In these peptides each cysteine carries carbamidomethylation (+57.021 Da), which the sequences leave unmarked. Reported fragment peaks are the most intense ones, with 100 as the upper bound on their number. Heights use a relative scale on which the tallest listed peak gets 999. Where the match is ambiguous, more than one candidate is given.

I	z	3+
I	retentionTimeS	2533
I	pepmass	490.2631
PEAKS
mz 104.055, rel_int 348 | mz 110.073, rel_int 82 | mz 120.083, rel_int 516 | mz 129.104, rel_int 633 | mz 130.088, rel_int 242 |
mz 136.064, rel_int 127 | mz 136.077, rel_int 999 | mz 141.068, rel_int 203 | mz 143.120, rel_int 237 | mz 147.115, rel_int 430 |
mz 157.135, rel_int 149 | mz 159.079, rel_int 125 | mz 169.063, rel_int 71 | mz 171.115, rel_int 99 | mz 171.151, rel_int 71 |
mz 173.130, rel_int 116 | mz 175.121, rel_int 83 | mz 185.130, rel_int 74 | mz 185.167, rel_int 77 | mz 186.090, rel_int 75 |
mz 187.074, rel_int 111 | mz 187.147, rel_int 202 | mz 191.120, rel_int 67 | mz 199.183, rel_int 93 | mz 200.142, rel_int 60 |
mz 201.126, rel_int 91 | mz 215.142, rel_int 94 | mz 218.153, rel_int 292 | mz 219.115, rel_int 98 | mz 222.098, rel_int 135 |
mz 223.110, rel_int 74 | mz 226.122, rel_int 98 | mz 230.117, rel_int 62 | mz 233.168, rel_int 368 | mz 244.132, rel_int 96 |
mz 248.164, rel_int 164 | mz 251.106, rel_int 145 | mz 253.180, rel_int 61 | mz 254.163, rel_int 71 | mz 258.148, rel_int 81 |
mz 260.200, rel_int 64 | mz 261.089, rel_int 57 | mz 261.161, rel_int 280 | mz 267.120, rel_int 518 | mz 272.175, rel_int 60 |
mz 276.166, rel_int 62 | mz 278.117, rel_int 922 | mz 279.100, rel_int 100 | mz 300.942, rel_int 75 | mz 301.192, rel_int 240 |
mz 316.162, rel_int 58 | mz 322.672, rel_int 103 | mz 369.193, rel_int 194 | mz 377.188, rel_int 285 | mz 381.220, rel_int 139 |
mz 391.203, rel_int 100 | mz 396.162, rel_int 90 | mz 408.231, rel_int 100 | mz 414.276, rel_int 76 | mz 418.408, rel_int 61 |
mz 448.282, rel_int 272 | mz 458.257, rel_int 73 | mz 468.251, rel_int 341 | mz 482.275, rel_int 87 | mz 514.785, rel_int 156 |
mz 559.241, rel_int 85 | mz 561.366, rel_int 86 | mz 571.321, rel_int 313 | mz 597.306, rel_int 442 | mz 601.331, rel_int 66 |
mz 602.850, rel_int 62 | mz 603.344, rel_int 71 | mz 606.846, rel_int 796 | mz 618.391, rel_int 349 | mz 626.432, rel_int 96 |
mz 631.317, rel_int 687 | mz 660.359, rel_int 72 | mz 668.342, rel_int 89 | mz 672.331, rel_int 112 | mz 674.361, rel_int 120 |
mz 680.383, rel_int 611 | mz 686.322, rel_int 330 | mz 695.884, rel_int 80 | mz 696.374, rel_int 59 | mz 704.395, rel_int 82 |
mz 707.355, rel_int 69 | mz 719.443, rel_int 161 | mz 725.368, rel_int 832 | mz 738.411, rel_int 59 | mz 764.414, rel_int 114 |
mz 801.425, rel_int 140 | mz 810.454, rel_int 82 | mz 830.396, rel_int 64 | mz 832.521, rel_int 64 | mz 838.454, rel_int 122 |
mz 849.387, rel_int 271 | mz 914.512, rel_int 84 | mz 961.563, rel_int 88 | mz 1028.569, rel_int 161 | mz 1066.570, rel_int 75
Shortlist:
#1 RPDLDAGIYSYAK (probable)
Modifications: none | Error: +21.5 ppm | Share of listed intensity explained: 33% | From protein: Arginine-ornithine antiporter (arcD, A0AAW9JMN6) | Observed mass: 1467.767 Da | Residues the ladder does not order: R1-P2
Fragment annotation:
mz,ion
136.077,imm Y
725.368,b7+
631.317,y5+
129.104,y1-H2O+
597.306,b5+
147.115,y1+
468.251,y4+
218.153,y2+
130.088,y1-NH3+
369.193,b3+
801.425,y7+
381.220,y3+
838.454,b8+
201.126,y2-NH3+
668.342,b6+
482.275,b4+
810.454,a8+
254.163,b2+
707.355,b7-H2O+
200.142,y2-H2O+
316.162,y5++

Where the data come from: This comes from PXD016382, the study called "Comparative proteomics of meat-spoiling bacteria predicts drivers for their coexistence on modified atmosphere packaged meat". The peptides come from proteins digested with trypsin. The peptide ions were fragmented by HCD; the mass spectrometer was Q Exactive HF-X.